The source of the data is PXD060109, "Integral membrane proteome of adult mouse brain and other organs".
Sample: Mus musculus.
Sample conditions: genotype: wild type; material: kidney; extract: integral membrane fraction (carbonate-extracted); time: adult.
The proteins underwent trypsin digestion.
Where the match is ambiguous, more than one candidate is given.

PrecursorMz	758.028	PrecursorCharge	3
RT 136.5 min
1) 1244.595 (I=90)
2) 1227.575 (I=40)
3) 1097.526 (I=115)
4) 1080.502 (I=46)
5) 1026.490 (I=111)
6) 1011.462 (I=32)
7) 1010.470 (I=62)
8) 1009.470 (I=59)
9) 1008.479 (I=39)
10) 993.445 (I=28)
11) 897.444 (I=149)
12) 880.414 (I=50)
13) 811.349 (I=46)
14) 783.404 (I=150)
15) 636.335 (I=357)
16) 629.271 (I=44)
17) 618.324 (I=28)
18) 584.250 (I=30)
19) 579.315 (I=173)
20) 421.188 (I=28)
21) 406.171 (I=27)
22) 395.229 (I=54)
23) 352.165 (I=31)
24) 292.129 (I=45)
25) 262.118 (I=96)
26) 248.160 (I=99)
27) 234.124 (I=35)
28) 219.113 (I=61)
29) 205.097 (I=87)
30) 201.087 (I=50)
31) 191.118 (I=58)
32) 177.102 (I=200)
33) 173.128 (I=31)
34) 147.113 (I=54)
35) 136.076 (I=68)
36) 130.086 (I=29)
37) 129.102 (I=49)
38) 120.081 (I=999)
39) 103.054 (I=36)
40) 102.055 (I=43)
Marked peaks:
  147.113 y(1)+
  248.160 y(2)+
  395.229 y(3)+
  579.315 y(5)+
  636.335 y(6)+
  783.404 y(7)+
  897.444 y(8)+
  1026.490 y(9)+
  1097.526 y(10)+
  1244.595 y(11)+
  205.097 b(2)+
  352.165 b(3)+
  629.271 b(5)+
  129.102 y(1)-H2O+
  130.086 y(1)-NH3+
  618.324 y(6)-H2O+
  880.414 y(8)-NH3+
  1008.479 y(9)-H2O+
  1009.470 y(9)-NH3+
  1080.502 y(10)-NH3+
  1227.575 y(11)-NH3+
  1010.470 b(9)-H2O+
  1011.462 b(9)-NH3+
  177.102 a(2)+
  191.118 int. FA-CO
  201.087 int. AE
  219.113 int. FA
  234.124 int. FN-CO
  262.118 int. FN
  292.129 int. YQ
  406.171 int. NYQ
  102.055 imm. E
  120.081 imm. F
  136.076 imm. Y
Top candidate: GFFNYQASIFAENFGPSFTK (prob. 99%)
Molecular formula: C109H146N24O30
Calculated monoisotopic mass: 2271.0637 Da
Intensity explained: 95%
Protein match: Solute carrier family 12 member 1 (Slc12a1, P55014)
Neutral mass: 2271.062 Da